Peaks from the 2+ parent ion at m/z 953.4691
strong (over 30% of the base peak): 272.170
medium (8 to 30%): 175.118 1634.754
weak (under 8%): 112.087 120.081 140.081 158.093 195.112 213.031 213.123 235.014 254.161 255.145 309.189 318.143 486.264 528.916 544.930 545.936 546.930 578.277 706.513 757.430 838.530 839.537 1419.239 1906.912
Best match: NPLSNSQITGYDSEKPR
Probability: 60%
Competing matches: something else (prob. 40%)
Observed mass: 1904.924 Da
Explained peaks:
- 175.12: y1
- 272.17: y2
- 1634.75: b15
- 158.09: y1-17
- 254.16: y2-18
- 255.15: y2-17
- 112.09: imm(R-17)

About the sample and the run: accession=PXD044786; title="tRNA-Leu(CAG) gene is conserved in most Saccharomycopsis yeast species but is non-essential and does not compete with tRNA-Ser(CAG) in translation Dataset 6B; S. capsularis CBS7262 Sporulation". The biological material was derived from Saccharomycopsis capsularis. Conditions of this sample: strain: CBS7262; material: cells; treatment: sporulation conditions; medium: YM agar; time: 24 days at 25°C. The protease used was trypsin. Note that the instrument was Q Exactive. Where isotope peaks gave a fragment's charge, it was converted to its singly charged m/z.